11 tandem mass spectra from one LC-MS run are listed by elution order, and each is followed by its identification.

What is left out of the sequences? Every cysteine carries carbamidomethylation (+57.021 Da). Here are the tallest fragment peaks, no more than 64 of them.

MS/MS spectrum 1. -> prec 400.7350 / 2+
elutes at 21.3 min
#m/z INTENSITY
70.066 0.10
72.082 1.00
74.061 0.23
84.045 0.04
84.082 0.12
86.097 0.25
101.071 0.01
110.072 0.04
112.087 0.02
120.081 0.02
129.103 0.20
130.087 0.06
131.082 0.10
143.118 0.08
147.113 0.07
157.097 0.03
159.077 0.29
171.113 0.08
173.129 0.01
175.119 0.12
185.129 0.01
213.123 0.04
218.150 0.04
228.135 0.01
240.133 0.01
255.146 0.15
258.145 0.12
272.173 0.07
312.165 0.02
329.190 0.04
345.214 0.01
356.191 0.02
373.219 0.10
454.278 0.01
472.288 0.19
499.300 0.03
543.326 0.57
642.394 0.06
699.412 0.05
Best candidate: TGVAVTPR 99%
Fragment ions: 175.119 is y1, 272.173 is y2, 373.219 is y3, 472.288 is y4, 543.326 is y5, 642.394 is y6, 699.412 is y7, 159.077 is b2, 258.145 is b3, 255.146 is y2-17, 356.191 is y3-17, 454.278 is y4-18, 228.135 is y4-17^2, 240.133 is b3-18, 74.061 is a1, 131.082 is a2, 129.103 is internal GV-28, 143.118 is internal VA-28, 157.097 is internal GV, 171.113 is internal VA, 70.066 is Imm-P, 72.082 is Imm-V, 112.087 is Imm-R-17

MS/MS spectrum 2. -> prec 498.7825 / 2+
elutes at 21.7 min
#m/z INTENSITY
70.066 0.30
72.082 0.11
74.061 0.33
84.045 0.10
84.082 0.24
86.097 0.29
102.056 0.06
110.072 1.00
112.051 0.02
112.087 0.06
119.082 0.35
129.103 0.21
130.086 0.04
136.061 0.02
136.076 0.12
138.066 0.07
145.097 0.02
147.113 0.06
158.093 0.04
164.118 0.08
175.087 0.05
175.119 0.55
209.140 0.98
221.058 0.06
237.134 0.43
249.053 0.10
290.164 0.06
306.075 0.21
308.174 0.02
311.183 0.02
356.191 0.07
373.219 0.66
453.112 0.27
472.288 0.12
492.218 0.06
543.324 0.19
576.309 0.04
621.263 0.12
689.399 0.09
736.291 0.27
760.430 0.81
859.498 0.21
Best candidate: HVALTAAASR 99%
Fragment ions: 175.119 is y1, 576.309 is y6, 689.399 is y7, 760.430 is y8, 859.498 is y9, 237.134 is b2, 308.174 is b3, 158.093 is y1-17, 290.164 is b3-18, 209.140 is a2, 72.082 is Imm-V, 74.061 is Imm-T, 86.097 is Imm-L/I, 110.072 is Imm-H, 112.087 is Imm-R-17

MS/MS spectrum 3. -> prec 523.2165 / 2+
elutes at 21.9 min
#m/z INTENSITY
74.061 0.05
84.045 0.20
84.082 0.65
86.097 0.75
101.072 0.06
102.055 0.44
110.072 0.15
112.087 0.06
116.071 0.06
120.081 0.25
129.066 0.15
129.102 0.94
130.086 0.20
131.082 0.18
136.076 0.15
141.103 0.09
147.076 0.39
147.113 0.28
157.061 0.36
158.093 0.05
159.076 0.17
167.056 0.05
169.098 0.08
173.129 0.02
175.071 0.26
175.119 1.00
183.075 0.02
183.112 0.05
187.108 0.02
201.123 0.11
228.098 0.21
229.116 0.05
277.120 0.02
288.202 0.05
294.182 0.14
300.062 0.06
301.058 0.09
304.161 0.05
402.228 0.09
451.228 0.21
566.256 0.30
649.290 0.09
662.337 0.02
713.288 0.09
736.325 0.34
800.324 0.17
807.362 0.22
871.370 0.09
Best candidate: SSASM(+15.99)DFER 99%
Fragment ions: 175.119 is y1, 304.161 is y2, 451.228 is y3, 566.256 is y4, 713.288 is y5, 800.324 is y6, 871.370 is y7, 175.071 is b2, 158.093 is y1-17, 649.290 is y5-64, 736.325 is y6-64, 807.362 is y7-64, 157.061 is b2-18, 228.098 is b3-18, 147.076 is a2, 84.045 is Imm-E-18, 102.055 is Imm-E, 112.087 is Imm-R-17, 120.081 is Imm-F

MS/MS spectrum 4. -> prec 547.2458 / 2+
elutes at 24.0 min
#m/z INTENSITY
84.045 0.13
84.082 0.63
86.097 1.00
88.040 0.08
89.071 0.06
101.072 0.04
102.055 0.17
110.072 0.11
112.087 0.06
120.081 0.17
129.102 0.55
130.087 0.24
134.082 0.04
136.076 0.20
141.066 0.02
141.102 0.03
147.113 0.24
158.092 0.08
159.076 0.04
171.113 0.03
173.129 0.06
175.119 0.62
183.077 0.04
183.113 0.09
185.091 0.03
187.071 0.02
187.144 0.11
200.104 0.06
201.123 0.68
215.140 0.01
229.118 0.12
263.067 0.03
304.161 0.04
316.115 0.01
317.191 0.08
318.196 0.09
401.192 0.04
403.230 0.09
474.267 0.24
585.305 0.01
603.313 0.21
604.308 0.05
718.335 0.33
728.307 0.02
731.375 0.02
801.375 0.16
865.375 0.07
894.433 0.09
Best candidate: DLM(+15.99)DEAVER 99%
Fragment ions: 175.119 is y1, 304.161 is y2, 403.230 is y3, 474.267 is y4, 603.313 is y5, 718.335 is y6, 865.375 is y7, 229.118 is b2, 158.092 is y1-17, 585.305 is y5-18, 801.375 is y7-64, 88.040 is a1, 201.123 is a2, 171.113 is internal AV, 263.067 is internal M(+15.99)D, 316.115 is internal DEA, 84.045 is Imm-E-18, 86.097 is Imm-L/I, 102.055 is Imm-E, 112.087 is Imm-R-17

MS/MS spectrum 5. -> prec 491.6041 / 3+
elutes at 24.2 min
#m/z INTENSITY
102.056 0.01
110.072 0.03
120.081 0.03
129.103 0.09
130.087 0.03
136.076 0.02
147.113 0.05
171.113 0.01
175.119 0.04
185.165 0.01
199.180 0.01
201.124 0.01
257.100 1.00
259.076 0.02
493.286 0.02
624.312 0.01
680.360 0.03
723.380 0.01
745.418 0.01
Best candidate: LGADDKKAVEEAVK 90%
Fragment ions: 147.113 is y1, 745.418 is y7, 680.360 is y13^2, 171.113 is b2, 129.103 is y1-18, 130.087 is y1-17, 102.056 is Imm-E

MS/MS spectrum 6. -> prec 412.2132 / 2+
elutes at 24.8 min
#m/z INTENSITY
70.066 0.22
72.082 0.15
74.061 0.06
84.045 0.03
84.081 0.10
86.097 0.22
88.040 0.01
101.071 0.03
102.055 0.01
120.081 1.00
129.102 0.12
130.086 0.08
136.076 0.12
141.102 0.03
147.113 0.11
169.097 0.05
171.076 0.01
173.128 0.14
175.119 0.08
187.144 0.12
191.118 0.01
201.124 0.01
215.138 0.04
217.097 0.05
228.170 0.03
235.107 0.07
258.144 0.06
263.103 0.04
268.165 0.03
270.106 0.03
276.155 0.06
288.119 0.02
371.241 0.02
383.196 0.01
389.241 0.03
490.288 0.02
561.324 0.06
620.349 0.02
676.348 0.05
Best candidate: FDATLEK 99%
Fragment ions: 147.113 is y1, 276.155 is y2, 389.241 is y3, 490.288 is y4, 561.324 is y5, 676.348 is y6, 263.103 is b2, 129.102 is y1-18, 130.086 is y1-17, 258.144 is y2-18, 235.107 is a2, 187.144 is internal TL-28, 215.138 is internal TL, 270.106 is internal DAT-18, 288.119 is internal DAT, 74.061 is Imm-T, 84.045 is Imm-E-18, 84.081 is Imm-K-17, 86.097 is Imm-L/I, 88.040 is Imm-D, 102.055 is Imm-E, 120.081 is Imm-F

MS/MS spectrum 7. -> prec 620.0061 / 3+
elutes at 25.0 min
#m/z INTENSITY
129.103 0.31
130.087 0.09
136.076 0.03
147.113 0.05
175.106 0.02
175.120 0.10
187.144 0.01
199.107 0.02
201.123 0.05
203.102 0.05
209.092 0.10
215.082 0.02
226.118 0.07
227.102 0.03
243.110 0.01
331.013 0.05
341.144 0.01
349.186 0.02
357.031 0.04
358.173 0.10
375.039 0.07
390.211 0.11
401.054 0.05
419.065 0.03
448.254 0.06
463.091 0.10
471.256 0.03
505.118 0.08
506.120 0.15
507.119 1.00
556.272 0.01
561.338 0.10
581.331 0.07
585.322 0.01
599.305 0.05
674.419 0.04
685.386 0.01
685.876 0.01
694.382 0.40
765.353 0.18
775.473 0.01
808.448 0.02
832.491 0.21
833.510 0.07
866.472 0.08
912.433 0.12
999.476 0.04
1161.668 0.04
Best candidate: NKDIPEGGSKGTILVSSR 99%
Fragment ions: 175.120 is y1, 349.186 is y3, 448.254 is y4, 561.338 is y5, 674.419 is y6, 775.473 is y7, 832.491 is y8, 1161.668 is y12, 581.331 is y12^2, 694.382 is y14^2, 808.448 is y16^2, 358.173 is b3, 471.256 is b4, 685.386 is y14-18^2, 685.876 is y14-17^2, 226.118 is b2-17, 341.144 is b3-17, 556.272 is internal PEGGSK

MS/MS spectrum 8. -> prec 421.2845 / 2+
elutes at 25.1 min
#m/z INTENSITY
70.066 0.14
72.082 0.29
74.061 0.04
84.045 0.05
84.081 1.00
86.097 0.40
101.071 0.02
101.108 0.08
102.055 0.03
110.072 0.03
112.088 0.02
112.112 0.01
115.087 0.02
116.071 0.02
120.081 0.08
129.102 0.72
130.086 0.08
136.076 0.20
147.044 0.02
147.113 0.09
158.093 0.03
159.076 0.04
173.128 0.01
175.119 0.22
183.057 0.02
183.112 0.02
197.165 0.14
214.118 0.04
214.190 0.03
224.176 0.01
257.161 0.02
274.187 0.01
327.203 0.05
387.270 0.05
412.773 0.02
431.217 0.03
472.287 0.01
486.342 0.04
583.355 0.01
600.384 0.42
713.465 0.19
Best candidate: KINVLVR 99%
Fragment ions: 175.119 is y1, 274.187 is y2, 387.270 is y3, 486.342 is y4, 600.384 is y5, 713.465 is y6, 158.093 is y1-17, 257.161 is y2-17, 583.355 is y5-17, 224.176 is b2-18, 101.108 is a1, 214.190 is a2, 412.773 is precursor-17^2, 327.203 is internal INV, 72.082 is Imm-V, 84.081 is Imm-K-17, 86.097 is Imm-L/I, 112.088 is Imm-R-17

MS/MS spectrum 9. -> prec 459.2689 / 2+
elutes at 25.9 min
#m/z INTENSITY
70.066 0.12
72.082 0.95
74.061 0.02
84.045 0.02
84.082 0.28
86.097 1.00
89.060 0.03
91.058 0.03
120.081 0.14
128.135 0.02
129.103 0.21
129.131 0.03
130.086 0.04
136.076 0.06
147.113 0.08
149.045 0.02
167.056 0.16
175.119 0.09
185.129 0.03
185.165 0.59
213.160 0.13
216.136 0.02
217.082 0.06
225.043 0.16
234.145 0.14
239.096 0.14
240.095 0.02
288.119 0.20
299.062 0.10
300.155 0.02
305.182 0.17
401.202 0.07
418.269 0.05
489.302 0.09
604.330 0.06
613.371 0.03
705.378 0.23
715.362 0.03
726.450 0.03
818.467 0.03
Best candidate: VLTDALASK 98%
Fragment ions: 147.113 is y1, 234.145 is y2, 305.182 is y3, 418.269 is y4, 489.302 is y5, 604.330 is y6, 705.378 is y7, 818.467 is y8, 213.160 is b2, 129.103 is y1-18, 130.086 is y1-17, 216.136 is y2-18, 185.165 is a2, 185.129 is internal AL, 217.082 is internal TD, 288.119 is internal TDA, 300.155 is internal DAL, 401.202 is internal LTDA, 72.082 is Imm-V, 74.061 is Imm-T, 84.082 is Imm-K-17, 86.097 is Imm-L/I

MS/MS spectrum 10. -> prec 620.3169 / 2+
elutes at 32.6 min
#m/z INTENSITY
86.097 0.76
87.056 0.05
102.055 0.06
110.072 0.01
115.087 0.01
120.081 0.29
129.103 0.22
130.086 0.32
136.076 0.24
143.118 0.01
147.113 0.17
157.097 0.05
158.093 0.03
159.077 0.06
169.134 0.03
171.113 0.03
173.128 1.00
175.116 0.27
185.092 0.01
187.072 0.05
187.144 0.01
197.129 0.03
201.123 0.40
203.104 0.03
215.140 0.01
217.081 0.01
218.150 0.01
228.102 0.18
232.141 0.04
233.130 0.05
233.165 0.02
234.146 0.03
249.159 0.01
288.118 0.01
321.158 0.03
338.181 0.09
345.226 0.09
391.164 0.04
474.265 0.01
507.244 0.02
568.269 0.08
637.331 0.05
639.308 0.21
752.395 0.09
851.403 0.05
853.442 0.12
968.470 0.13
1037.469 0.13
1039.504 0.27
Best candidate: SLADTLATEYR 99%
Fragment ions: 175.116 is y1, 338.181 is y2, 568.269 is y4, 639.308 is y5, 752.395 is y6, 853.442 is y7, 968.470 is y8, 1039.504 is y9, 201.123 is b2, 158.093 is y1-17, 321.158 is y2-17, 173.128 is a2, 159.077 is internal AD-28, 187.072 is internal AD, 187.144 is internal TL-28, 197.129 is internal TL-18, 215.140 is internal TL, 217.081 is internal DT, 288.118 is internal ADT, 86.097 is Imm-L/I, 102.055 is Imm-E, 136.076 is Imm-Y

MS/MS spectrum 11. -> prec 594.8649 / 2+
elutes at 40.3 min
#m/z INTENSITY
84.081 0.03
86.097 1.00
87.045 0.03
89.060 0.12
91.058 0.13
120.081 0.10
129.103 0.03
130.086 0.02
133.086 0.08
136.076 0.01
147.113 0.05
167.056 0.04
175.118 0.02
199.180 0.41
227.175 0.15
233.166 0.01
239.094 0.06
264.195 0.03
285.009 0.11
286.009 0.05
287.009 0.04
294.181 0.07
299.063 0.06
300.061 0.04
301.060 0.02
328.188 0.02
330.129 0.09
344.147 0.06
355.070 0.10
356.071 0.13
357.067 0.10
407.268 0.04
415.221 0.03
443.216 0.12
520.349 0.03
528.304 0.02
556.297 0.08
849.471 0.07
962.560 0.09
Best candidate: IIIDDVLLFK 99%
Fragment ions: 147.113 is y1, 294.181 is y2, 407.268 is y3, 520.349 is y4, 849.471 is y7, 962.560 is y8, 227.175 is b2, 129.103 is y1-18, 130.086 is y1-17, 199.180 is a2, 328.188 is internal DVL, 330.129 is internal DDV, 344.147 is internal IDD, 443.216 is internal IDDV, 84.081 is Imm-K-17, 86.097 is Imm-L/I, 120.081 is Imm-F

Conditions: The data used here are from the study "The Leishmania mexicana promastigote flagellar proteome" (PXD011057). The origin of the sample is Leishmania mexicana MHOM/GT/2001/U1103. The study defines the protein composition of the Leishmania mexicana promastigote flagellum. Promastigotes were deflagellated by calcium shock and mechanical shearing; isolated flagella and deflagellated cell bodies were each split into detergent-soluble and detergent-insoluble fractions, and the four fractions were compared by label-free spectral index quantitation (SINQ) to find proteins enriched in each. Recorded for this sample: run type: fraction series; time: promastigote stage; material: deflagellated cell bodies; extract: detergent-soluble (1% octylglucoside supernatant); fraction: gel slice 3. The proteins underwent trypsin digestion. MS instrument: Q Exactive.